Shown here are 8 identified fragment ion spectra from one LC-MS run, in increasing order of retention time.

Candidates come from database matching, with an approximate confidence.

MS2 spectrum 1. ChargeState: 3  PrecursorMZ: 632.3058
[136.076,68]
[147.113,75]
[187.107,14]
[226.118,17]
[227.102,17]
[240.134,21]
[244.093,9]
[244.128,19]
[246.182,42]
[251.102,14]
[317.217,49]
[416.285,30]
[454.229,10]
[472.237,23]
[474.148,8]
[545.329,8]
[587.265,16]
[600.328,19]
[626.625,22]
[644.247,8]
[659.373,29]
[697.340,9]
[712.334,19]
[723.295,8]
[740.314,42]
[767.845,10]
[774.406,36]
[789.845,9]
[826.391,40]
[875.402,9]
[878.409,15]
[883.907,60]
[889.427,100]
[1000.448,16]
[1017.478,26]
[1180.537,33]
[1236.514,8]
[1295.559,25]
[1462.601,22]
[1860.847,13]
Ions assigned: y1 147.113, y2 246.182, y3 317.217, y4 416.285, y5 545.329, y6 659.373, y7 774.406, y8 889.427, y9 1017.478, y10 1180.537, y11 1295.559, y12^2+ 712.334, y14^2+ 826.391, y15^2+ 883.907, b2 244.128, b4 472.237, b5 600.328, b7 878.409, b10 1236.514, b12^2+ 740.314, b13^2+ 789.845, y9-17 1000.448, y13-18^2+ 767.845, y15-17^2+ 875.402, b2-18 226.118, b2-17 227.102, b4-18 454.229, b6-18 697.340, b12-17 1462.601, prec-17^3+ 626.625, QD internal 244.093, DDNE internal 474.148, imm. Y 136.076
Peptide: KDVEKDYQDDNEVAVK
Conf.: high
Modified residues: none
Chemical formula: C80H127N21O32
Intensity explained: 91%
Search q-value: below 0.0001
Source protein: NAD-dependent epimerase/dehydratase domain-containing protein (SMACR_08813, A0A8S8ZDX6)
Order not fixed by the main ion series: V3-E4

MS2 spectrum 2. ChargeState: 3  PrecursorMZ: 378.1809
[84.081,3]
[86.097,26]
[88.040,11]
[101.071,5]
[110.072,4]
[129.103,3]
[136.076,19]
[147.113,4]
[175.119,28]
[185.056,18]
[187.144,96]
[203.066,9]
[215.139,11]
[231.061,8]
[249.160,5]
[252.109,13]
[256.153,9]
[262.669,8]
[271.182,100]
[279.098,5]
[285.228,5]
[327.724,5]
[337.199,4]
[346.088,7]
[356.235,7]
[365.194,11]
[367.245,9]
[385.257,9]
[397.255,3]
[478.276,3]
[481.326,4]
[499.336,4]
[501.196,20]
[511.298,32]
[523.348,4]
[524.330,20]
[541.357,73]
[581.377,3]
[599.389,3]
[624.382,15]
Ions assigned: y1 147.113, y3 397.255, y5 511.298, y5^2+ 256.153, y6 624.382, b2 231.061, b3 346.088, y1-18 129.103, a1 88.040, a2 203.066, GGH internal 252.109, IGGH internal 365.194, imm. K-17 84.081, imm. L/I 86.097, imm. H 110.072, imm. Y 136.076
Peptide: DDDYIGGHIK
Conf.: high
Modified residues: none
Chemical formula: C49H73N13O18
Intensity explained: 28%
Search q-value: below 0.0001
Source protein: Rhodanese domain-containing protein (SMACR_00776, A0A8S9A3G7)
Order not fixed by the main ion series: H8-I9

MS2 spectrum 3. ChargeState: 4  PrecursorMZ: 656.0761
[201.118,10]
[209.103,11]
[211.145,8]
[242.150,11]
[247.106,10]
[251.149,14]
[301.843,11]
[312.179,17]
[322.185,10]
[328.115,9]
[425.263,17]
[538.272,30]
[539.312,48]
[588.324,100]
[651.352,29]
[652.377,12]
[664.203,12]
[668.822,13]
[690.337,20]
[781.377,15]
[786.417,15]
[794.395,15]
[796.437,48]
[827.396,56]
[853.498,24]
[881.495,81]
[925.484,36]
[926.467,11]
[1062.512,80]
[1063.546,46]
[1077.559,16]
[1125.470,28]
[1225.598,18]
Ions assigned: y2 312.179, y3 425.263, y4 539.312, y5 652.377, y7 796.437, y8 925.484, y10^2+ 588.324, b4 538.272, b5 651.352, b9 1125.470, b2-17 211.145, AH internal 209.103, HI internal 251.149, IAH internal 322.185
Peptide: KVM(ox)YLEDDDIAHIHEGSLNIHR
Conf.: fairly high
Modified residues: oxidation on M3
Chemical formula: C113H177N33O37S
Intensity explained: 46%
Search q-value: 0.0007
Source protein: glutamine--fructose-6-phosphate transaminase (isomerizing) (SMACR_00314, A0A8S9A5X9)
Order not fixed by the main ion series: K1-Y4, E6-D9, I10-H12, I13-H14, G16-S17, H21-R22
Likely also present: RQFVGPPVVSSDEPTTVHAETVDR/4 at m/z 656.58, with y6 690.337, y7 827.396, b8 881.495, y8 926.467

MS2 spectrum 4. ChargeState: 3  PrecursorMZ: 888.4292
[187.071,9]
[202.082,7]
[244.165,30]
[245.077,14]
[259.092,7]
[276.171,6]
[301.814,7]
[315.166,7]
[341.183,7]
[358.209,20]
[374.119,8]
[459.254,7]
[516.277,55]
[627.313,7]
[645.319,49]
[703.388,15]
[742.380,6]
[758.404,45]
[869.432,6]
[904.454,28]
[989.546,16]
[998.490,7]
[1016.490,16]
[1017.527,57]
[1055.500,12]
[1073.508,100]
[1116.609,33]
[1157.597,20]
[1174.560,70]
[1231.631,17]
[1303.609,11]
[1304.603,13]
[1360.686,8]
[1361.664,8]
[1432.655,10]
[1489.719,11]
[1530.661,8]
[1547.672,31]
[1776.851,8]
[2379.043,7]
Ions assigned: y2 244.165, y3 358.209, y4 459.254, y5 516.277, y6 645.319, y7 758.404, y9 1016.490, y10 1073.508, y11 1174.560, y12 1303.609, y13 1432.655, y14 1547.672, b2 276.171, b7 703.388, b9 904.454, b10 1017.527, b11 1116.609, b12 1231.631, b13 1360.686, b14 1489.719, b17 1776.851, y3-17 341.183, y6-18 627.313, y8-18 869.432, y9-18 998.490, y10-18 1055.500, y14-17 1530.661, a10 989.546, GE internal 187.071, SN internal 202.082, DE internal 245.077, EE internal 259.092, SNL internal 315.166, DEE internal 374.119, y12 13C 1304.603
Peptide: FKGLAGESNLVDEETGEELEGTNPK
Conf.: high
Modified residues: none
Chemical formula: C113H179N29O45
Intensity explained: 94%
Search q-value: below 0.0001
Source protein: CENP-V/GFA domain-containing protein (SMACR_07608, A0A8S8ZZB8)
Order not fixed by the main ion series: F1-K2, G3-E7, S8-N9, P24-K25

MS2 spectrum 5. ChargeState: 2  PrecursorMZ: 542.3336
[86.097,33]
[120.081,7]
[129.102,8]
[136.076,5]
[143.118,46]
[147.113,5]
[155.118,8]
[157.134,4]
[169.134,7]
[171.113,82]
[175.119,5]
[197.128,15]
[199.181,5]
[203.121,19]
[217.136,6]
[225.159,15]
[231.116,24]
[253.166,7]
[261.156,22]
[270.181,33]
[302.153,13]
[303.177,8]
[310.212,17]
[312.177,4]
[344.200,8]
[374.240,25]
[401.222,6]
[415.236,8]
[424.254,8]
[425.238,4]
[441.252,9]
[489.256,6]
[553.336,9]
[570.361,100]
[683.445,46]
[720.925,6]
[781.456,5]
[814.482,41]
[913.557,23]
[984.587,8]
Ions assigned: y1 147.113, y2 261.156, y3 374.240, y5 570.361, y6 683.445, y7 814.482, y8 913.557, y9 984.587, b2 171.113, b3 270.181, b4 401.222, y1-18 129.102, y5-17 553.336, a2 143.118, PV-28 internal 169.134, PV internal 197.128, VM-28 internal 203.121, VM internal 231.116, AVM internal 302.153, LPV internal 310.212, VML internal 344.200, AVML internal 415.236, PVIN internal 424.254, VMLP internal 441.252, imm. L/I 86.097
Peptide: VAVMLPVINK
Conf.: high
Modified residues: none
Chemical formula: C50H90N12O12S
Intensity explained: 87%
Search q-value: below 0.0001
Source protein: Enoyl reductase (ER) domain-containing protein (SMACR_00250, A0A8S9A423)
Order not fixed by the main ion series: P6-V7

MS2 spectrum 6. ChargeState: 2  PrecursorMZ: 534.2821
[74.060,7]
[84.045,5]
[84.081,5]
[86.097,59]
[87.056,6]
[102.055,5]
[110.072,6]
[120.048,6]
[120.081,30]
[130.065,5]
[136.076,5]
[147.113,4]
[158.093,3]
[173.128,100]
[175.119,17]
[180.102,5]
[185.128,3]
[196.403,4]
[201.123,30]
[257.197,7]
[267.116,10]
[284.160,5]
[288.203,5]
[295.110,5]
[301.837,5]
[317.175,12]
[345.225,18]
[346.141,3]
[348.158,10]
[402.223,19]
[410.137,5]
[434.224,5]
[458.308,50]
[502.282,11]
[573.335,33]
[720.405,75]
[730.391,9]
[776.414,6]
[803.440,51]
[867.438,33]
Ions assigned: y1 175.119, y2 288.203, y3 345.225, y4 458.308, y5 573.335, y6 720.405, y7 867.438, y7^2+ 434.224, b2 201.123, b3 348.158, y1-17 158.093, y7-64 803.440, y7-64^2+ 402.223, b3-64 284.160, a2 173.128, prec-64^2+ 502.282, M(ox)F-28 internal 267.116, M(ox)F internal 295.110, M(ox)FD internal 410.137, imm. L/I 86.097, imm. F 120.081
Peptide: SLM(ox)FDLGLR
Conf.: high
Modified residues: oxidation on M3
Chemical formula: C47H78N12O14S
Intensity explained: 84%
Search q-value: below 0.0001
Source protein: Metallo-beta-lactamase domain-containing protein (SMACR_07719, A0A8S8ZB48)
Order not fixed by the main ion series: S1-L2

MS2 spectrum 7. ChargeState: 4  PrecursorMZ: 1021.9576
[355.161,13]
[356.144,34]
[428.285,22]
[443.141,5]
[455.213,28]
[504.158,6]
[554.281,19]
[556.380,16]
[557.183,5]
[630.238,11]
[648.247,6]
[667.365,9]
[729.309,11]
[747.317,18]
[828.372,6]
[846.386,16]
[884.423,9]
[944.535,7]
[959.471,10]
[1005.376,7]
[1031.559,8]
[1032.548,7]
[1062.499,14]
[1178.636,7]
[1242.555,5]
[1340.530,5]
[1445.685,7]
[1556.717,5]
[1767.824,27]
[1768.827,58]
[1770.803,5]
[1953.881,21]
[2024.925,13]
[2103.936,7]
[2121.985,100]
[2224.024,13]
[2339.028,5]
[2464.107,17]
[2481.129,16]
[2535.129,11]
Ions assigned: y4 428.285, y5 556.380, y8 944.535, y9 1031.559, y10 1178.636, y15 1767.824, y15^2+ 884.423, y17 1953.881, y18 2024.925, y19 2121.985, y23 2481.129, b5 648.247, b6 747.317, b7 846.386, b8 959.471, y19-18 2103.936, y23-17 2464.107, y24-17 2535.129, b5-18 630.238, b6-18 729.309, b7-18 828.372, PAGE internal 355.161, PEE internal 356.144, PDDD internal 443.141, PEEV internal 455.213, PEEVV internal 554.281, PEEVVI internal 667.365, y15 13C 1768.827
Peptide: EYPEEVVITDGDDAAGSNTPAGEPDDDFFSSWDKPAIK
Conf.: fairly high
Modified residues: none
Chemical formula: C179H258N42O68
Intensity explained: 86%
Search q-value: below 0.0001
Source protein: Arf-GAP domain-containing protein (SMACR_09463, A0A8S8ZI51)
Order not fixed by the main ion series: E1-E5, T9-A15, G16-T19, G22-E23, P24-F28, S31-D33, P35-K38

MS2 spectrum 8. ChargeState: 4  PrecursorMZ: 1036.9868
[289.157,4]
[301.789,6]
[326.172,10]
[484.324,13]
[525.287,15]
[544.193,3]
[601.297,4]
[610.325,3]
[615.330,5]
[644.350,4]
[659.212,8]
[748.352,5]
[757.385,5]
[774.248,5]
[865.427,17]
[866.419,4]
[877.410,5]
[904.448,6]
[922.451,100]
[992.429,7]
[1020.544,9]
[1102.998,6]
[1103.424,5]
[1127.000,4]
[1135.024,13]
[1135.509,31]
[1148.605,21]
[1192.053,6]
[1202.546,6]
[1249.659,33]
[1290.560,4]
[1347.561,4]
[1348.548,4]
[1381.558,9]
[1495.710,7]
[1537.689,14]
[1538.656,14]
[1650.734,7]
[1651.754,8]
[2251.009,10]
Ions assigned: y2 289.157, y4 525.287, y7 865.427, y8 922.451, y10 1148.605, y11 1249.659, y20^2+ 1135.024, b6 610.325, b7 757.385, b8 904.448, b14 1537.689, b15 1650.734, y20-18 2251.009, y20-64^2+ 1102.998, PLD internal 326.172, PLDQF internal 601.297, PSDEDD internal 659.212
Peptide: GVPLDQFFEDTGC(cam)AIILPSDEDDDM(ox)VTIIGPQDHVNR
Conf.: fairly high
Modified residues: carbamidomethylation on C13 and oxidation on M25
Chemical formula: C178H274N46O64S2
Intensity explained: 62%
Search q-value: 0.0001
Source protein: K Homology domain-containing protein (SMACR_06322, A0A8S9A2Y0)
Order not fixed by the main ion series: G1-Q6, E9-A14, P18-V26, P31-D33, H34-V35, N36-R37

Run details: Sample origin: Sordaria macrospora. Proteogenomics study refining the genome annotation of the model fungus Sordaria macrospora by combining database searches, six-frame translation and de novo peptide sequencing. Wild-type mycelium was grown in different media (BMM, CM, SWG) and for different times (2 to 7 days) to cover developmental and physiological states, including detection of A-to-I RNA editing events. Enzymatic digestion was performed using trypsin.